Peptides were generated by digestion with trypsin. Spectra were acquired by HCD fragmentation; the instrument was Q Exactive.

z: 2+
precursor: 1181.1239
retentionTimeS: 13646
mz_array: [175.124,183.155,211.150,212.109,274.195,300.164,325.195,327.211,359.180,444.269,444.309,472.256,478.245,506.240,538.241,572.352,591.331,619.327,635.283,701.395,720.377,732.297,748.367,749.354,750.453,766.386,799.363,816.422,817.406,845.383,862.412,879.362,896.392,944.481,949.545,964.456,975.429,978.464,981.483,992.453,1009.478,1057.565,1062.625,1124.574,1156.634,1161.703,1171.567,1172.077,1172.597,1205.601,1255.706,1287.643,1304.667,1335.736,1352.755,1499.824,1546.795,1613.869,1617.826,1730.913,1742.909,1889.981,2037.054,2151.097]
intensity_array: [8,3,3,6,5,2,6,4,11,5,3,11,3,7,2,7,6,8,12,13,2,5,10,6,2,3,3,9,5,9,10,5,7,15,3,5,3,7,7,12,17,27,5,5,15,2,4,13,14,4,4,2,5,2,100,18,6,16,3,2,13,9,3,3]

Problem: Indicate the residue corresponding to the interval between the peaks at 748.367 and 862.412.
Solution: The gap equals 114.045 and corresponds to asparagine (N), which has a residue mass of 114.043.

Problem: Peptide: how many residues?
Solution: Number of residues: 20.

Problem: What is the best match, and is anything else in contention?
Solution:
1) LPNFFENFPVVLQDEQGIVR - probable

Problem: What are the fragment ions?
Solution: [(472.256, "b4"), (506.240, "internal PNFF"), (572.352, "y5"), (591.331, "a5"), (619.327, "b5"), (635.283, "internal PNFFE"), (701.395, "y6"), (720.377, "a6"), (748.367, "b6"), (816.422, "y7"), (845.383, "b7-NH3"), (862.412, "b7"), (944.481, "y8"), (981.483, "a8"), (992.453, "b8-NH3"), (1009.478, "b8"), (1057.565, "y9"), (1124.574, "y19++"), (1156.634, "y10"), (1172.597, "prec-NH3++"), (1205.601, "b10"), (1255.706, "y11"), (1287.643, "b11-NH3"), (1304.667, "b11"), (1335.736, "y12-NH3"), (1352.755, "y12"), (1499.824, "y13"), (1613.869, "y14"), (1742.909, "y15"), (1889.981, "y16"), (2037.054, "y17"), (2151.097, "y18")]